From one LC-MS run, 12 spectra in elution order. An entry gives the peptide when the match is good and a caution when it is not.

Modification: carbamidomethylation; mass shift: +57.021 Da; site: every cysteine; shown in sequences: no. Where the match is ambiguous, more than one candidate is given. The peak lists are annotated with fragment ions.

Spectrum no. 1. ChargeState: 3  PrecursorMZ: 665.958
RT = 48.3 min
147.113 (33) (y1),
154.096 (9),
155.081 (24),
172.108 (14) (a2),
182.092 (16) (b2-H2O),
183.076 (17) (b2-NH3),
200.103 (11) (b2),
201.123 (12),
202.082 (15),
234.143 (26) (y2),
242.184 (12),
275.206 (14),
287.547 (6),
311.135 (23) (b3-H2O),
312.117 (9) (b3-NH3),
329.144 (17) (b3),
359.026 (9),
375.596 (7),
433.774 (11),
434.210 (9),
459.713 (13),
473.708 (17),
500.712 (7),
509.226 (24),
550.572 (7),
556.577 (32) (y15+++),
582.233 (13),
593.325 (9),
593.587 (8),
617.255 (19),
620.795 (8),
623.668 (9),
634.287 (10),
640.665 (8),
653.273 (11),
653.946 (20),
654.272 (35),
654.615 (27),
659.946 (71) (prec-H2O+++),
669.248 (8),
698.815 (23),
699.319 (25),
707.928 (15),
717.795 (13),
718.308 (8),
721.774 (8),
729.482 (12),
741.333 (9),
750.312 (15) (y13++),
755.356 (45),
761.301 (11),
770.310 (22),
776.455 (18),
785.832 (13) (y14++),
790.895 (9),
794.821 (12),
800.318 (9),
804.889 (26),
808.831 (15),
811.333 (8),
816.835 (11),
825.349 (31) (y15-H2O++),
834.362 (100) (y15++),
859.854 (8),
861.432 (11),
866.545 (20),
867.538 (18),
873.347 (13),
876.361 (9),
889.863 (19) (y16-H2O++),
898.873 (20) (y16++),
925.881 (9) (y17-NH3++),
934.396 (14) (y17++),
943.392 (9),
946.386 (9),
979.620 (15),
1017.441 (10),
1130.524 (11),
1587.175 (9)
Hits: {"QAEPAAQQVSQEAQEESK with a calcium ion in place of two protons (+37.947 Da) (unlocalised)": "40%"}
Observed mass: 1994.852 Da

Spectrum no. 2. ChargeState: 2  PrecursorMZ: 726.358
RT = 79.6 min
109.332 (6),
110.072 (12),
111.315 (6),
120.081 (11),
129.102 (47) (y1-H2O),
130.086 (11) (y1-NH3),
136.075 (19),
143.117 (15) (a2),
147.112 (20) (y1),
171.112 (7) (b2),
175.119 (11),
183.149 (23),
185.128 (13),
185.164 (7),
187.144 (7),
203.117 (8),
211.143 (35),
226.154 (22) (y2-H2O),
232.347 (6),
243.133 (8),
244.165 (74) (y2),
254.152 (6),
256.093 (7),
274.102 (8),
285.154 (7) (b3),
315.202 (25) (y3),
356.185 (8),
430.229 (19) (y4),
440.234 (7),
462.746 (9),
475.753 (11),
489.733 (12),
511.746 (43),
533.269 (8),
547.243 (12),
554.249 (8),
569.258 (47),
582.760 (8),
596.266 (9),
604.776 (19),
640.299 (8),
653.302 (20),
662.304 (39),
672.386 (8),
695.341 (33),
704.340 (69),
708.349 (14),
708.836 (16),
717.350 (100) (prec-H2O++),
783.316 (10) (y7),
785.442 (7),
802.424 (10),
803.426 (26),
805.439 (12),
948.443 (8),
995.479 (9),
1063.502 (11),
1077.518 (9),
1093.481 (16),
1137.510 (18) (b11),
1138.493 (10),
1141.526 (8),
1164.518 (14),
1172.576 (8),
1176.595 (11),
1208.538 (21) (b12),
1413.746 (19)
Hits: {"AVNATVISLDDAPK + a calcium ion in place of two protons (+37.947 Da) (site open)": "90%"}
Observed mass: 1450.701 Da

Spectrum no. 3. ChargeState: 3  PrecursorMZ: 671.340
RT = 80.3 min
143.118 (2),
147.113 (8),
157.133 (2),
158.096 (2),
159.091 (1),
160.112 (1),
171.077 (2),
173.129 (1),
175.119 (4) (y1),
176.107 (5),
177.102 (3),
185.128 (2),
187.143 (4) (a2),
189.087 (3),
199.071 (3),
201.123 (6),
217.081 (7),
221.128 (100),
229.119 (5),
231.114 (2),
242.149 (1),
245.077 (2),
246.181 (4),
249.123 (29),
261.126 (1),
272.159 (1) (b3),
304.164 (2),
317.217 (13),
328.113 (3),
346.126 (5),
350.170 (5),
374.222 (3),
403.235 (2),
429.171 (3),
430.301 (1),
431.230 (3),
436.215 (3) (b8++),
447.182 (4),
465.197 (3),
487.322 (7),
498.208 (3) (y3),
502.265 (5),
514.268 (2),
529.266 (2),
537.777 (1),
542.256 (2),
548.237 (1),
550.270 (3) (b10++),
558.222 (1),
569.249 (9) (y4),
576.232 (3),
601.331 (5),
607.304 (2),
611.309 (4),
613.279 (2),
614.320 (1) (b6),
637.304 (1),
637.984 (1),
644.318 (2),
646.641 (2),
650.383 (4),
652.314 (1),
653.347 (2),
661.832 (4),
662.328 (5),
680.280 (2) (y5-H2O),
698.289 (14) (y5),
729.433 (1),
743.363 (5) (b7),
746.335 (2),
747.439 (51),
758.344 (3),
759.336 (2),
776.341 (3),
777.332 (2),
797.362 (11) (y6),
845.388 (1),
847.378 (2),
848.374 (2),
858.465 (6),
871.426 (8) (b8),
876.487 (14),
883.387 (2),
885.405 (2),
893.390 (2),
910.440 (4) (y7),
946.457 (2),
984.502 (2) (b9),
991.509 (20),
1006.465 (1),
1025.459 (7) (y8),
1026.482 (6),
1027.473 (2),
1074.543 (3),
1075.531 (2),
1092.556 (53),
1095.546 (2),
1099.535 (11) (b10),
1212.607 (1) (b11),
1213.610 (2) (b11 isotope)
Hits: {"LTGRDAEQIDIVEAYCR selected as M+3": "90%"}
Cleavages seen: 11 of 16
Observed mass: 2010.998 Da (M+3 peak)

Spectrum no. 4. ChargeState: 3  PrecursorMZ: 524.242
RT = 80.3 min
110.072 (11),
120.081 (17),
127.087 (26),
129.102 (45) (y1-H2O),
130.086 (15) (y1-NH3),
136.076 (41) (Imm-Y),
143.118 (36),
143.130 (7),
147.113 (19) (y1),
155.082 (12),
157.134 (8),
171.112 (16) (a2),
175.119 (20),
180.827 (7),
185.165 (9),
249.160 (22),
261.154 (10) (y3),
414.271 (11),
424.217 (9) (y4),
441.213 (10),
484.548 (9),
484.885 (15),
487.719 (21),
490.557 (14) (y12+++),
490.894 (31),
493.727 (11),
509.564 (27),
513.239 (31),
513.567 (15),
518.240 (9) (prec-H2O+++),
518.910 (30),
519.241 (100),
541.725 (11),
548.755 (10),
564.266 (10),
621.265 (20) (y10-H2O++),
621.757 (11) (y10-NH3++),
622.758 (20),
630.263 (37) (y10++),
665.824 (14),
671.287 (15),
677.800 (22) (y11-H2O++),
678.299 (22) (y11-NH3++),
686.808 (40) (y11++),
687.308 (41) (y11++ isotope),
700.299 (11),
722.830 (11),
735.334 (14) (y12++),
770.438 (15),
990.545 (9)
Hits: {"TPLYDVYKEYGGK with a calcium ion in place of two protons (+37.947 Da); the site is not settled": "90%"}
Observed mass: 1569.704 Da

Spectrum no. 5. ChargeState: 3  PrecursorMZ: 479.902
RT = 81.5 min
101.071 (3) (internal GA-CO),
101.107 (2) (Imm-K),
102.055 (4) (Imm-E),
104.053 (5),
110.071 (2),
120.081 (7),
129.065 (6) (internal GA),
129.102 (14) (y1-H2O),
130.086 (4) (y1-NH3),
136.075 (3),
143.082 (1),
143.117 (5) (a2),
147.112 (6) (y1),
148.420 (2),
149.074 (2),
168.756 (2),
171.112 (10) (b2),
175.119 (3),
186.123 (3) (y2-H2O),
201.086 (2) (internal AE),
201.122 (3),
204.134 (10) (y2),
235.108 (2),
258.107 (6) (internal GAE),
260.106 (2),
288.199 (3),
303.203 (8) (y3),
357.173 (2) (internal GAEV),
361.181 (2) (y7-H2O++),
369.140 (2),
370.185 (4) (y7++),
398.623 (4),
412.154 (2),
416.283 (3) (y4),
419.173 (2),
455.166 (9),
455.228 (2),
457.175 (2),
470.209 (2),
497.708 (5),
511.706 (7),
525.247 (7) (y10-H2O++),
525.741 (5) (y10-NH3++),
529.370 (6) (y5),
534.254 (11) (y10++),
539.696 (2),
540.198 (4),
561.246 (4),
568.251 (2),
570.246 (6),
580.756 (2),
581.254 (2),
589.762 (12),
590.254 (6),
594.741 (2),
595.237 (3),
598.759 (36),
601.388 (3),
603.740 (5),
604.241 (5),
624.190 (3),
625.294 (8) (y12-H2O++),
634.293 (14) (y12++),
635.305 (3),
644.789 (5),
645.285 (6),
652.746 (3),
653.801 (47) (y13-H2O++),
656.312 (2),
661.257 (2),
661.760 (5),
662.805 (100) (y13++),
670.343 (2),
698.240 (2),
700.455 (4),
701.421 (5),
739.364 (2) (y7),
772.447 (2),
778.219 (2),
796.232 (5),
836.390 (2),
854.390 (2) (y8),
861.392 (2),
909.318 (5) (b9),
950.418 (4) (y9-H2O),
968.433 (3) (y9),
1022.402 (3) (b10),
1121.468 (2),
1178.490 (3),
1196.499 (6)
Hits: {"IGAEVNDGDLLVGK + a calcium ion in place of two protons (+37.947 Da) (site open)": "90%"}
Observed mass: 1436.684 Da

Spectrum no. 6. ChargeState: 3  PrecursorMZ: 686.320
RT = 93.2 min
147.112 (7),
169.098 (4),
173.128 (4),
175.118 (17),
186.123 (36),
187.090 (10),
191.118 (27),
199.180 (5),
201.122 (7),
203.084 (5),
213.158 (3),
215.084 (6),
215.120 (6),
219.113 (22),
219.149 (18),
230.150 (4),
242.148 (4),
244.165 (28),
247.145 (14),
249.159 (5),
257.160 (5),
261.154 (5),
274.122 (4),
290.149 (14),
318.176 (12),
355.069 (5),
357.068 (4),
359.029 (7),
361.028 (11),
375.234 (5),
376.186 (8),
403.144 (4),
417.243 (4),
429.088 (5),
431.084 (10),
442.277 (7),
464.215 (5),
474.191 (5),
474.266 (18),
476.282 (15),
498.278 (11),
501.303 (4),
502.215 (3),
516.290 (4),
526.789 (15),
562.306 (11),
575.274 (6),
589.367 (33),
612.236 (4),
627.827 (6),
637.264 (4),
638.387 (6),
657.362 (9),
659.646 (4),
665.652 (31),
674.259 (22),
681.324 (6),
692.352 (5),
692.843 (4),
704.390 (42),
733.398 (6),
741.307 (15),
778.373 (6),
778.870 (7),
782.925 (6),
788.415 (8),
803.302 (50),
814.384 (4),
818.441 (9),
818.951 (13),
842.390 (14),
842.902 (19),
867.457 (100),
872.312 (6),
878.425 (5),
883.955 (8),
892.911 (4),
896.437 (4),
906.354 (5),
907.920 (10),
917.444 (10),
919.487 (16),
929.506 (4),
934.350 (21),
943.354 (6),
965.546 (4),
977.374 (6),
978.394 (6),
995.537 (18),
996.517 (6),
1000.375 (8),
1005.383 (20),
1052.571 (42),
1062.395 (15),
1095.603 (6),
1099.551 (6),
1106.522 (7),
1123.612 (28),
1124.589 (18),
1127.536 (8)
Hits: unassigned
Observed mass: 2055.938 Da

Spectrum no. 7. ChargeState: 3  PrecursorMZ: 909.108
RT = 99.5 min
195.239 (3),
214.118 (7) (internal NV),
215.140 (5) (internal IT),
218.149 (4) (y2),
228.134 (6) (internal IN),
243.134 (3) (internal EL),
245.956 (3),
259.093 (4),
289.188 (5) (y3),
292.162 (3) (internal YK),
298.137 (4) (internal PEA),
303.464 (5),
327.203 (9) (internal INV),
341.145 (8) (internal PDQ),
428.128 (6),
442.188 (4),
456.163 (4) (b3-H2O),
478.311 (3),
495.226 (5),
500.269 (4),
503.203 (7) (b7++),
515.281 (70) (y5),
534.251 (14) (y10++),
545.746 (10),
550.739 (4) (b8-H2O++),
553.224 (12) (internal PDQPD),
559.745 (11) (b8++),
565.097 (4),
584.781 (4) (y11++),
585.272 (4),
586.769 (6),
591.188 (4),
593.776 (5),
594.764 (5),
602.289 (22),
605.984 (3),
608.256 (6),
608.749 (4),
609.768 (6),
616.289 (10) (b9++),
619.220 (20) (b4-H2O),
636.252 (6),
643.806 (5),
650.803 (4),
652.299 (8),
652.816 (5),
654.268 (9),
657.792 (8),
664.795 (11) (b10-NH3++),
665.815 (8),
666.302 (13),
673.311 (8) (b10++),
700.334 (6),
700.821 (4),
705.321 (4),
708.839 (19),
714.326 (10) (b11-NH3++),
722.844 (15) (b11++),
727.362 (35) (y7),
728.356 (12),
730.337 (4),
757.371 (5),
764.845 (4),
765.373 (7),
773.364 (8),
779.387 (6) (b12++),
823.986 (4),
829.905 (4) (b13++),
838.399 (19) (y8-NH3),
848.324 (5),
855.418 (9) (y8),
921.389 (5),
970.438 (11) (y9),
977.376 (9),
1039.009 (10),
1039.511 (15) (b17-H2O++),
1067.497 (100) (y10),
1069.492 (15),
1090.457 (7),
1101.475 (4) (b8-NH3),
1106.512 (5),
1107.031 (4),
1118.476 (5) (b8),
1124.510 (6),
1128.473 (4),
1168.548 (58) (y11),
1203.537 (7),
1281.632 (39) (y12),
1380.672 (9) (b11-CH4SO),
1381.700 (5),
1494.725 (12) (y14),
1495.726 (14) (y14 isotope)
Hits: {"M[Oxidation]YYYKE[Dehydrated]ELINVITPDQPDPEAAK": "30%", "M[Oxidation]YYYKEE[Dehydrated]LINVITPDQPDPEAAK": "30%"}
Too few site-determining ions to place the modification firmly.
Observed mass: 2724.302 Da

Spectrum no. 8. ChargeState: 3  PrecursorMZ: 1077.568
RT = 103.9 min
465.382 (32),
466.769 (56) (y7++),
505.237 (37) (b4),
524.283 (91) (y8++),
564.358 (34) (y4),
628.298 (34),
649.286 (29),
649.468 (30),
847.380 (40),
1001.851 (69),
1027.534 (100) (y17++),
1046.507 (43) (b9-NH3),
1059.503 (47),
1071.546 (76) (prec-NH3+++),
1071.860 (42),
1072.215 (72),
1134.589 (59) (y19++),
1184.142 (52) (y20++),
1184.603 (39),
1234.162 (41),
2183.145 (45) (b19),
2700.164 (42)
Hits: {"NIYNMQVVTIPTNQPVVRDDRPDLIYR selected as M+1": "85%"}
Cleavages seen: 7 of 26
Observed mass: 3229.682 Da (M+1 peak)

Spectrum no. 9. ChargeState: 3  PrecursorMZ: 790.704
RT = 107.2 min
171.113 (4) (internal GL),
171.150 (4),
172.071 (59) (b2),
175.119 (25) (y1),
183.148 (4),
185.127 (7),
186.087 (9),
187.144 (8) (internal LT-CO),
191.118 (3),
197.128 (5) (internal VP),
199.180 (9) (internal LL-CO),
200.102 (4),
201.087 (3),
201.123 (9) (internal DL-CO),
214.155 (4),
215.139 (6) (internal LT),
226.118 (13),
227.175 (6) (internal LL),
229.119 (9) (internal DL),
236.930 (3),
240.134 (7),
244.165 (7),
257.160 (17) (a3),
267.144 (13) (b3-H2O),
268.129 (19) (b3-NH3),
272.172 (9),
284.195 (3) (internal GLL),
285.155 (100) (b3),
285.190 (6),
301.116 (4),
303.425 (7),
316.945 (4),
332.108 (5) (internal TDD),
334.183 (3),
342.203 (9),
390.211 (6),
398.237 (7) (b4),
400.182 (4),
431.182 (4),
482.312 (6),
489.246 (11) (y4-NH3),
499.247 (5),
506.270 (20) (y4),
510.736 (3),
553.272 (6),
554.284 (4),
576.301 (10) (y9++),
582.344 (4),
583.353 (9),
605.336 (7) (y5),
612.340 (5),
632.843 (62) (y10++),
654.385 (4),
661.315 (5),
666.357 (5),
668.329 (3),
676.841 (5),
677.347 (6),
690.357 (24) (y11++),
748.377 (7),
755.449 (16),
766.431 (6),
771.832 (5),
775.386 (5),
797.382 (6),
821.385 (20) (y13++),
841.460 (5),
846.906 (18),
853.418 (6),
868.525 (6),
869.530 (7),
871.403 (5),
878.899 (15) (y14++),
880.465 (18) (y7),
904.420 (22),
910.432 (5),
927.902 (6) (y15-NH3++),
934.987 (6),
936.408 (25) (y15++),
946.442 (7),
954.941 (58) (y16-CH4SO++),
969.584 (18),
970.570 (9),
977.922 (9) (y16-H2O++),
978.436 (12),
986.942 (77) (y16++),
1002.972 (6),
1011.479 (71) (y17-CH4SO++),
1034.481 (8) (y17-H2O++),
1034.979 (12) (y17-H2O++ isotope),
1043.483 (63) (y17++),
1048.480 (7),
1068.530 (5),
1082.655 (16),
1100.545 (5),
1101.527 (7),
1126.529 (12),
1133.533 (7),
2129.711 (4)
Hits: {"NGLLTDDM[Oxidation]DDLRDFQVPYAR": "99%"}
Cleavages seen: 13 of 19
Observed mass: 2369.090 Da

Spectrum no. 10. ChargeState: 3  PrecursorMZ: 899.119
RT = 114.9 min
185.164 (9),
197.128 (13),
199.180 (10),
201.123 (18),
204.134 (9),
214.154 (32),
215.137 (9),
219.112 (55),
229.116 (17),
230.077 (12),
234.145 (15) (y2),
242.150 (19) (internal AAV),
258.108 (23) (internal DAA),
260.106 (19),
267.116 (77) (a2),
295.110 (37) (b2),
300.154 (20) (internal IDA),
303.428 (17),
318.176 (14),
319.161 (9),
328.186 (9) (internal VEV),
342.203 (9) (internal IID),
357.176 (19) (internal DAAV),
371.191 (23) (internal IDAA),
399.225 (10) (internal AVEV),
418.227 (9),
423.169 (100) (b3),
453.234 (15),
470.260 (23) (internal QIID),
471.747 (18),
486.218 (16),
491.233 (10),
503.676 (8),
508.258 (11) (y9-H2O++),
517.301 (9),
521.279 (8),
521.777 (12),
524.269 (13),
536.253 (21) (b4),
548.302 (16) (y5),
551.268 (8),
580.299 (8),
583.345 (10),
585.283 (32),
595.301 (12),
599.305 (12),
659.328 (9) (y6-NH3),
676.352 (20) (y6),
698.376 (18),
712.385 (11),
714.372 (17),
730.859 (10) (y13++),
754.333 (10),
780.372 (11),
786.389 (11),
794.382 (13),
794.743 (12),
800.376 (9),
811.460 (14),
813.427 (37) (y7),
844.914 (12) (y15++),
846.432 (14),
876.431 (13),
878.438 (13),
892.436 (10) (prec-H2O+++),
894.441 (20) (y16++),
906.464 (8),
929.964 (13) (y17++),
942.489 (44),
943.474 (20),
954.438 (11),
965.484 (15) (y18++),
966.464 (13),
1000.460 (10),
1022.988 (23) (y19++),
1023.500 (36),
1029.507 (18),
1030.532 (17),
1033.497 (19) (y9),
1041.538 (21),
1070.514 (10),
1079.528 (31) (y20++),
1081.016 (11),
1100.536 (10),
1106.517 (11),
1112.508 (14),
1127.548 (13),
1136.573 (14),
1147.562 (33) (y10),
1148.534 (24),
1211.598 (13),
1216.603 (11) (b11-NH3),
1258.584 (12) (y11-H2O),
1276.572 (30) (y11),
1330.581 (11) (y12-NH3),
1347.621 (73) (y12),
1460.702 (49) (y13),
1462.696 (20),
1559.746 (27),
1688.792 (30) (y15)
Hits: {"YMQIIDAAVEVIAENGYHQSQVSK selected as M+2": "99%"}
Cleavages seen: 17 of 23
Observed mass: 2694.335 Da (M+2 peak)

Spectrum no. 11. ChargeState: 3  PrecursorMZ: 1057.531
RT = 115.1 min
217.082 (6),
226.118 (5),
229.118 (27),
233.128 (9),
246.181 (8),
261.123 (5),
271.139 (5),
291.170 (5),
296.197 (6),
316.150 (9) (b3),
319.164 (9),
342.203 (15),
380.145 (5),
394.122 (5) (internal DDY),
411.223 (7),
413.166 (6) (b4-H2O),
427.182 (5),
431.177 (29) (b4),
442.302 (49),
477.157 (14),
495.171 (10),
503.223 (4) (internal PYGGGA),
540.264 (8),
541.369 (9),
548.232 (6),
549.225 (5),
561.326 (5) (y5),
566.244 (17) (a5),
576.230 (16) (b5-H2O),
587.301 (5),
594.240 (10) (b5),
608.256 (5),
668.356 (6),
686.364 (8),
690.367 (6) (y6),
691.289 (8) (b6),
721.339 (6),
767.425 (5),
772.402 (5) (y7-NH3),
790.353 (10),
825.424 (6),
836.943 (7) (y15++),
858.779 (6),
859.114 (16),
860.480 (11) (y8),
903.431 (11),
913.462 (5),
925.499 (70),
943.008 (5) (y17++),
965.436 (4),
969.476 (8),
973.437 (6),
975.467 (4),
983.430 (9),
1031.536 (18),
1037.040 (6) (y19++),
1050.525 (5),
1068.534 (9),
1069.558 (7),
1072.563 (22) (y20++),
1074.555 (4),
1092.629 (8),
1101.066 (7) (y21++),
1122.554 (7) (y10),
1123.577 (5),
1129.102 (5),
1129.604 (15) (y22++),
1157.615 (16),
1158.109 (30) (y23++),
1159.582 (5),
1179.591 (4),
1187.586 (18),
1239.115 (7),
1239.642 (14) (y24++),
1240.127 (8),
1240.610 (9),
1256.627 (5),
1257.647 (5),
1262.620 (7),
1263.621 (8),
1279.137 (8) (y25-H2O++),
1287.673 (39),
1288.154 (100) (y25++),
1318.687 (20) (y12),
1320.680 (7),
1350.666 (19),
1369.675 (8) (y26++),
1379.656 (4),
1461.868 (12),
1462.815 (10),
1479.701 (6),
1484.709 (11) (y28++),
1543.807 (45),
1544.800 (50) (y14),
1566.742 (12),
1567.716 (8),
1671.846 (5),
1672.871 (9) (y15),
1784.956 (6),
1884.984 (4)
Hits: {"TVDDYPYGGGAGMVLKPQ[Deamidated]PVFDAVEELTAK selected as M+2": "85%", "TVDDYPYGGGAGMVLKPQPVFDAVEELTAK selected as M+3": "5%"}
Either deamidation, or the instrument picked a heavier isotope.
Cleavages seen: 18 of 29
Observed mass: 3169.571 Da (M+2 peak)

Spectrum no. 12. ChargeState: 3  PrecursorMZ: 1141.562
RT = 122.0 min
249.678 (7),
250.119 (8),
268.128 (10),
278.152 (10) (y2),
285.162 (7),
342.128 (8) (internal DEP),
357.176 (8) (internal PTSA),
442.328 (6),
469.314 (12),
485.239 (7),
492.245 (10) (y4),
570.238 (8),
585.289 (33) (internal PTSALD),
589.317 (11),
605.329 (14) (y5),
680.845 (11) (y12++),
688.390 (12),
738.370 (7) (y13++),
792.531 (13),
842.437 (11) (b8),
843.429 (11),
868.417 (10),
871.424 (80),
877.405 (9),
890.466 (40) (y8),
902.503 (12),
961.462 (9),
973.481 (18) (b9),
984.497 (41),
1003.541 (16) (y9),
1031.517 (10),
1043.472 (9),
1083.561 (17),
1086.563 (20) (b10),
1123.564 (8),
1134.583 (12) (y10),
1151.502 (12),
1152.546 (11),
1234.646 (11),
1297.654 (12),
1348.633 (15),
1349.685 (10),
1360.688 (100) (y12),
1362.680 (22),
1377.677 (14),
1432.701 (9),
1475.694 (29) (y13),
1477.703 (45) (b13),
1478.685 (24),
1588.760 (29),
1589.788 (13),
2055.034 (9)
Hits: {"GLAM[Oxidation]KPEVMLFDEPTSALDPEMIGEVLDVMK selected as M+1": "85%", "GLAMKPEVM[Oxidation]LFDEPTSALDPEMIGEVLDVMK selected as M+1": "5%"}
Too few site-determining ions to place the modification firmly.
Cleavages seen: 12 of 30
Observed mass: 3421.664 Da (M+1 peak)

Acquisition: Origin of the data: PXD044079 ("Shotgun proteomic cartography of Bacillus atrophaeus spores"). The sample was prepared from Bacillus atrophaeus ATCC 9372. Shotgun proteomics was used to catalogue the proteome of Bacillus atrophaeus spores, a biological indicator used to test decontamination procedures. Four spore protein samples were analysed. The sample: strain: ATCC 9372; material: spores; extract: SDS-PAGE single band, trypsin digest. Proteins were cut into peptides with trypsin. Instrument | Q Exactive HF.